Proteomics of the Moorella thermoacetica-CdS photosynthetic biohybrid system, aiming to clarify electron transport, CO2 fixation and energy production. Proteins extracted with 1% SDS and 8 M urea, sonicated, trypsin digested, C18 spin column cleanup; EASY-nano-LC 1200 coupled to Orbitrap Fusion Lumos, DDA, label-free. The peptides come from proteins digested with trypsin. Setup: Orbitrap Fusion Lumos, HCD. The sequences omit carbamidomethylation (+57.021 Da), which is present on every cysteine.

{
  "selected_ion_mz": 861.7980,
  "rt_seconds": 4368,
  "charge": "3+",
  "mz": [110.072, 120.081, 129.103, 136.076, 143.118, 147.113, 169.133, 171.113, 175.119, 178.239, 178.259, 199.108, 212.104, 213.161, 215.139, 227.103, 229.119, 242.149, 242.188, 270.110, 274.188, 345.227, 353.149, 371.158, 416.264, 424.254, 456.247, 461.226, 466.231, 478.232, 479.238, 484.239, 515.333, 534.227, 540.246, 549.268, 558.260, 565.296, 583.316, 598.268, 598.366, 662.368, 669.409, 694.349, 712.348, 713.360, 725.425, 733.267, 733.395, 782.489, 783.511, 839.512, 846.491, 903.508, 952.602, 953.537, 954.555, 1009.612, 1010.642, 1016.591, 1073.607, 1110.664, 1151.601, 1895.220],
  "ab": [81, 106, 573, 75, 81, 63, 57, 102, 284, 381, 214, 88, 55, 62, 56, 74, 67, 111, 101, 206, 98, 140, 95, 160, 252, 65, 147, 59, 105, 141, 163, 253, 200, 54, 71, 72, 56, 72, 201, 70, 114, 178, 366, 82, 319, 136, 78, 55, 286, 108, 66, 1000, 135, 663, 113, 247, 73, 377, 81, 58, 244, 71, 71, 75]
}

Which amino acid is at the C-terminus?
Arginine [R].

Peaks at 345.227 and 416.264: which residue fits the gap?
A residue mass of 71.037, that of alanine (A), matches the observed gap of 71.037.

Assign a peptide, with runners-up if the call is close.
LKPGDTIVEPTSGNTGIGLAM[Oxidation]VAAVR 0.99

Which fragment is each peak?
  839.512 y9-CH4SO
  903.508 y9
  669.409 y7-CH4SO
  733.395 y7
  175.119 y1
  484.239 internal PGDTI
  416.264 y4
  953.537 b9
  1073.607 y11
  270.110 internal PGD
  515.333 y5
  662.368 y6
  371.158 internal PGDT
  345.227 y3
  846.491 y8
  598.366 y6-CH4SO
  952.602 y10-CH4SO
  242.149 internal GLA
  782.489 y8-CH4SO
  242.188 b2
  274.188 y2
  725.425 b7
  1110.664 y12-CH4SO
  1016.591 y10

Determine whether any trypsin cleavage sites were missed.
No, none.

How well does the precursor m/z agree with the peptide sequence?
By calculation the m/z is 861.7985, which means an error of -0.6 ppm.

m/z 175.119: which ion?
At m/z 175.119 the ion is y1, which denotes the last residue (R), charge 1+.